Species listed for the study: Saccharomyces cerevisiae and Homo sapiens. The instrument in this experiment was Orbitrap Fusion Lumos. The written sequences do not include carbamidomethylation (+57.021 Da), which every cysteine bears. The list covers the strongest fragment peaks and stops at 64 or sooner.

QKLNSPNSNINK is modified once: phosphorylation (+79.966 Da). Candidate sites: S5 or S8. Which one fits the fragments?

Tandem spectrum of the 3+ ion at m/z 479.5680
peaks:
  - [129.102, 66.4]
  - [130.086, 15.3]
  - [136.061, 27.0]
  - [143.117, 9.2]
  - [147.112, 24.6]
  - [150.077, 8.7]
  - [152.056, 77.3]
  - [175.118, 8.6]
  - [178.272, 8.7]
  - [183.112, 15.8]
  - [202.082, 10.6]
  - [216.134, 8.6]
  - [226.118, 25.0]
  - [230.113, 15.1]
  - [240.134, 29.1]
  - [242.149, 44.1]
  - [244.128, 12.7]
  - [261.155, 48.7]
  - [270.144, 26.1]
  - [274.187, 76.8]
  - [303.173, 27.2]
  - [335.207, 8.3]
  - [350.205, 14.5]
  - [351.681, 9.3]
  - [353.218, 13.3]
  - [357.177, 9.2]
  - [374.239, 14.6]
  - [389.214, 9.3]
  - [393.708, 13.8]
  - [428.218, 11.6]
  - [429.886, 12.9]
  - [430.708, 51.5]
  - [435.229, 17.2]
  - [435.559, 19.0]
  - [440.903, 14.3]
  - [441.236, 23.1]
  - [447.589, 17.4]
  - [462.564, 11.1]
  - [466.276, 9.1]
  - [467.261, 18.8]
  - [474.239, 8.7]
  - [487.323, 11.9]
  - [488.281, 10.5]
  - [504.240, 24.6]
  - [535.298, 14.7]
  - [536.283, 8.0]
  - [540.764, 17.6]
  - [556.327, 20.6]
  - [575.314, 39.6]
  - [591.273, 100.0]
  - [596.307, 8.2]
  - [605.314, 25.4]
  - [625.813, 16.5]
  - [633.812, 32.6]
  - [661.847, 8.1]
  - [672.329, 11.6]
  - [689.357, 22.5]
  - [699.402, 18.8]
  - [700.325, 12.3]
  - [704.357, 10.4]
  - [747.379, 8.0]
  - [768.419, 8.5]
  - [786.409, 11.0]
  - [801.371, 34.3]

When tested against y7^2 at 393.708, y5 at 575.314 and y6 at 689.357, the placement at S5 holds and the placement at S8 does not. The modification lies on S5, hence QKLNS[Phospho]PNSNINK.

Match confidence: 0.99
Fragment matches:
y1-H2O: 129.10
y2: 261.16
y5: 575.31
b2-NH3: 240.13
y1: 147.11
y6: 689.36
b4-NH3: 467.26
y1-NH3: 130.09
y3: 374.24
y7^2: 393.71
b3-NH3: 353.22
y2-NH3: 244.13
y6-NH3: 672.33
y8-H3PO4^2: 428.22
y7: 786.41
y4: 488.28
b4-H2O: 466.28